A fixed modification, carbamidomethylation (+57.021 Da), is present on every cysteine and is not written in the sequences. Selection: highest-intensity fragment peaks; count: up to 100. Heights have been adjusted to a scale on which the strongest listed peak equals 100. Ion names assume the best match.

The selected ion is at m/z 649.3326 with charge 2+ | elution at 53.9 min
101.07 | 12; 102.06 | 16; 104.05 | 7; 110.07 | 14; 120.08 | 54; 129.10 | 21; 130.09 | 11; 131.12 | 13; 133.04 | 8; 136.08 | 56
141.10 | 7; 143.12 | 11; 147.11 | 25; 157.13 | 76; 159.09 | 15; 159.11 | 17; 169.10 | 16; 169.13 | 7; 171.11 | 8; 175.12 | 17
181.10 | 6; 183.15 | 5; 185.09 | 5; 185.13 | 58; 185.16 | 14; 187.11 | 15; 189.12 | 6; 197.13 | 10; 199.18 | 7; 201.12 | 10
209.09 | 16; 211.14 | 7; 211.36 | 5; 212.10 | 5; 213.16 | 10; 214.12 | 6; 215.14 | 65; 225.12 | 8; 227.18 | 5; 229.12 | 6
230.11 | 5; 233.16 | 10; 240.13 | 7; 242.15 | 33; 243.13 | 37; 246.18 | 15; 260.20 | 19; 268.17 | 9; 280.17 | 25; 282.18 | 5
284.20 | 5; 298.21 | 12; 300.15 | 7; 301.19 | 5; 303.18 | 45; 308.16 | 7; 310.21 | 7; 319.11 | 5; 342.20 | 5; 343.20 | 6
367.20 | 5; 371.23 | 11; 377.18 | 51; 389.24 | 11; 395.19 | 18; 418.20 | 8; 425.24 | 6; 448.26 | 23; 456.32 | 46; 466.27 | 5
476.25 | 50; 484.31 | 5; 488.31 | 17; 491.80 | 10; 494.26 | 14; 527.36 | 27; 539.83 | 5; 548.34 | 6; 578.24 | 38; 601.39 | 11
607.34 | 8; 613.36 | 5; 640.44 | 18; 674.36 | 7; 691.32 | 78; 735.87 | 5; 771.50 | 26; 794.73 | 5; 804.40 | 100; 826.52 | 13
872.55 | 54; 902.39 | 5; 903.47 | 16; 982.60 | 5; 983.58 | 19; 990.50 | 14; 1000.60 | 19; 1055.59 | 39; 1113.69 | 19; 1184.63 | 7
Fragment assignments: 101.07 imm. Q, 133.04 imm. C(cam), 175.12 y1, 181.10 a2, 209.09 b2, 280.17 a3, 303.18 y2, 308.16 b3, 367.20 a4, 377.18 b4-H2O, 395.19 b4, 418.20 y3, 466.27 a5, 476.25 b5-H2O, 494.26 b5, 578.24 y4, 607.34 b6, 691.32 y5, 804.40 y6, 903.47 y7, 990.50 y8
Proposed sequence: [Gln->pyro-Glu]-QPVSVILCDQR 99%
Modified residues: cyclisation to pyroglutamate on the N-terminus | Elemental formula: C55H92N16O18S | Theoretical neutral mass: 1296.6496 Da | Share of listed intensity explained: 31% | Cleavages seen: 9 of 10 | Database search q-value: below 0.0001 | From protein: Hydrogenase transcriptional regulatory protein HoxA (hoxA, P29267) | Protein positions: 47-57 | Organism: Cupriavidus necator | Observed mass: 1296.651 Da | Order not shown by the fragments: Q1-P2
Further peaks fit a co-eluting peptide: AILQTGLIVELK/2 at m/z 649.41, with 147.11 y1, 185.13 b2, 260.20 y2, 298.21 b3, 389.24 y3, 488.31 y4, 601.39 y5, 771.50 y7, 872.55 y8, 1000.60 y9, 1113.69 y10

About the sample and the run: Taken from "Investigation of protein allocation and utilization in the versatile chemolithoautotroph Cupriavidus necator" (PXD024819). Origin (species): Cupriavidus necator H16. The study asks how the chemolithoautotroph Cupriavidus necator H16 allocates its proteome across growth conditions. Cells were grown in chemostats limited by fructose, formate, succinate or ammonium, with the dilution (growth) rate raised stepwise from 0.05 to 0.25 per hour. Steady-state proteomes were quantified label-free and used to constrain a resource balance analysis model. Experimental condition: strain: H16 (DSM 428); genome: GCA_000009285.2; material: whole cells; setting: chemostat steady state; medium: minimal medium, ammonium limitation (fructose carbon source); dilution rate: 0.20 per hour. enzyme=trypsin. Measured on Q Exactive HF (HCD).